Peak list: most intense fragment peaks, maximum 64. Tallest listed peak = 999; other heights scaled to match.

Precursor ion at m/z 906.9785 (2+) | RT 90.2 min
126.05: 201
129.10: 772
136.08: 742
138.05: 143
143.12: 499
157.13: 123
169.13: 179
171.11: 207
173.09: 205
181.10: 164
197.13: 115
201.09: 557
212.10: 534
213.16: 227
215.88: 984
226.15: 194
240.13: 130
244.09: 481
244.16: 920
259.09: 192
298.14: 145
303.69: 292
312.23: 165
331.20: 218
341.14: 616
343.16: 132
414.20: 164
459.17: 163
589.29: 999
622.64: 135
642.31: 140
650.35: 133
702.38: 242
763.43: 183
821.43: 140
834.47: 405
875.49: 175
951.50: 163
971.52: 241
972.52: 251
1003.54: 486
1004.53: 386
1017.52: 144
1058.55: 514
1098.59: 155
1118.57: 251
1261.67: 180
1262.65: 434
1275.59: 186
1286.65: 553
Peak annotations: 129.10 is y1-H2O, 143.12 is a2, 171.11 is b2, 226.15 is y2-H2O, 244.09 is internal GDA, 244.16 is y2, 331.20 is y3, 343.16 is b4, 414.20 is b5, 642.31 is b7, 650.35 is y6, 763.43 is y7, 834.47 is y8, 971.52 is y9, 972.52 is y9 iso1, 1058.55 is y10
Top candidate: AVGDALDLSHALAFTSPK
Confidence in the match: 0.99
PTMs: none; Formula: C81H129N21O26; Monoisotopic mass: 1811.9418 Da; Mass error: +0.4 ppm; Share of listed intensity explained: 34%; Bonds covered: 11 of 17; Source protein: L-lactate dehydrogenase (ldh, P26283); Stretches of unproven order: A1-V2, G3-D4, L6-D7, A13-T15, P17-K18

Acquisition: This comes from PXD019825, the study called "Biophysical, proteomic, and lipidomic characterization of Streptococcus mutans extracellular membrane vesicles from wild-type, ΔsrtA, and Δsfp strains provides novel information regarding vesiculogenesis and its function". The sample under study is from Streptococcus mutans serotype C. Experimental condition: material: cytoplasmic membrane; medium: Terleckyj defined medium; genotype: srtA deletion. The proteins had been digested by trypsin. Measurements were performed with Q Exactive HF as the instrument.